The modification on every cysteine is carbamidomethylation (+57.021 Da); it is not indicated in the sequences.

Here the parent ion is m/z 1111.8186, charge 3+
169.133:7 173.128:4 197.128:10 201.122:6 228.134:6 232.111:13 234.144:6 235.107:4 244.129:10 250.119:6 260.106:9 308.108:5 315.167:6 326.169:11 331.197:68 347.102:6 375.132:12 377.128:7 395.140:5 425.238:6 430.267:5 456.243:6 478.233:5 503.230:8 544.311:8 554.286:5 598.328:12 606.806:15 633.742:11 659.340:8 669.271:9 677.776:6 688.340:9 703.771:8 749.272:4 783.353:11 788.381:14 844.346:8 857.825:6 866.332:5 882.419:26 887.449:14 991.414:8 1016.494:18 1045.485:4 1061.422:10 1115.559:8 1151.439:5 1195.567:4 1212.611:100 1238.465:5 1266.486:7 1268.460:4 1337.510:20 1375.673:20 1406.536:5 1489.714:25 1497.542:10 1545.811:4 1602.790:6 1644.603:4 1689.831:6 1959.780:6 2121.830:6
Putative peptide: CVDKPEDFCDACFSLNYPVEVEDNVPSK
Certainty: secure, 99%
Modifications: only the fixed ones; Molecular formula: C143H213N35O51S3; Calculated mass: 3332.4312 Da; Mass error: +0.8 ppm; Explained intensity: 84%; Backbone bonds with an ion: 23 of 27; Measured neutral mass: 3332.434 Da; Stretches of unproven order: C1-V2, P5-D7, S27-K28
Explained peaks:
169.133 7 PV-CO internal
173.128 4 SL-CO internal
197.128 10 PV internal
201.122 6 SL internal
228.134 6 LN internal
232.111 13 a2
234.144 6 y2
235.107 4 FS internal
244.129 10 DK internal
250.119 6 ?
260.106 9 b2
308.108 5 FC internal
315.167 6 SLN internal
326.169 11 PVE internal
331.197 68 y3
347.102 6 CDA internal
375.132 12 b3
377.128 7 CFS-H2O internal
395.140 5 CFS internal
425.238 6 PVEV internal
430.267 5 y4
456.243 6 ?
478.233 5 ?
503.230 8 b4
544.311 8 y5
554.286 5 ?
598.328 12 ?
606.806 15 y11++
633.742 11 b10++
659.340 8 y6
669.271 9 b11++
677.776 6 ?
688.340 9 y12++
703.771 8 ?
749.272 4 b12++
783.353 11 ?
788.381 14 y7
844.346 8 b7
857.825 6 b14-NH3++
866.332 5 b14++
882.419 26 ?
887.449 14 y8
991.414 8 b8
1016.494 18 y9
1045.485 4 ?
1061.422 10 b17++
1115.559 8 y10
1151.439 5 b9
1195.567 4 y11-NH3
1212.611 100 y11
1238.465 5 ?
1266.486 7 b10
1268.460 4 ?
1337.510 20 b11
1375.673 20 y12
1406.536 5 ?
1489.714 25 y13
1497.542 10 b12
1545.811 4 ?
1602.790 6 y14
1644.603 4 b13
1689.831 6 y15
1959.780 6 ?
2121.830 6 b17

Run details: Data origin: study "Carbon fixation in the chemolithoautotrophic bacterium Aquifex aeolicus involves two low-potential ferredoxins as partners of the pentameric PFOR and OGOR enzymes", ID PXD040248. The sample was prepared from Aquifex aeolicus. Recorded for this sample: strain: VF5; material: cells; medium: SME mineral medium with thiosulfate under H2/CO2; time: late exponential phase; extract: total protein extract (5% SDS), S-Trap digestion. Peptides were generated by digestion with trypsin. Acquisition details: instrument Q Exactive, fragmentation HCD.